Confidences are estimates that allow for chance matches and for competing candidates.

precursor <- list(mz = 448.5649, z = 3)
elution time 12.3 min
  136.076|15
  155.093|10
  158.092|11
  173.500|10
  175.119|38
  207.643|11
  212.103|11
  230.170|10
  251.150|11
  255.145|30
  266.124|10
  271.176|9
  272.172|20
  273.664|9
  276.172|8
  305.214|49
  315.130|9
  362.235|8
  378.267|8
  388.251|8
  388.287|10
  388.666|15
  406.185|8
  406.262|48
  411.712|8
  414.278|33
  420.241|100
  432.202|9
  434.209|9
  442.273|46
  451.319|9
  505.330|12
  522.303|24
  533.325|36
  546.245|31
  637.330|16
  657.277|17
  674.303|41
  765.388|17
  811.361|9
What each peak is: 175.12 [y1 +R], 272.17 [y2 +P], 432.20 [y3 +C(+57.02)], 546.25 [y4 +N], 674.30 [y5 +Q], 811.36 [y6 +H], 406.19 [y6 2+], 420.24 [b1 +(+304.21)-D], 533.33 [b2 +L], 158.09 [y1-NH3], 255.15 [y2-NH3], 657.28 [y5-NH3], 505.33 [a2], 251.15 [int. LH], 266.12 [int. HQ], 305.21 [whole tag]
Sequences that fit:
* (+304.21)-DLHQNC(+57.02)PR	99%
Modifications: a TMTpro tag on the N-terminus and carbamidomethylation on C6 | Elemental formula: C49[13C]7H91N17[15N]2O17S | Error: -0.6 ppm | Intensity explained: 54% | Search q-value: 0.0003 | Source protein: Protein-lysine N-trimethyltransferase SMYD5 (Smyd5, D3ZII8) | Residues: 106-113 | Order taken from the database: none

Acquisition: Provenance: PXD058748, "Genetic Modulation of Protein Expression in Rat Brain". The material is from Rattus norvegicus. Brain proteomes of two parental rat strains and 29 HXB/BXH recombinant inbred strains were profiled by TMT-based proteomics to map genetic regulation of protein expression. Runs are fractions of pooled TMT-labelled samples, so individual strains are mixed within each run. Sample details: material: whole brain. Digestion was done with trypsin. Instrument and fragmentation method: Orbitrap Fusion, HCD.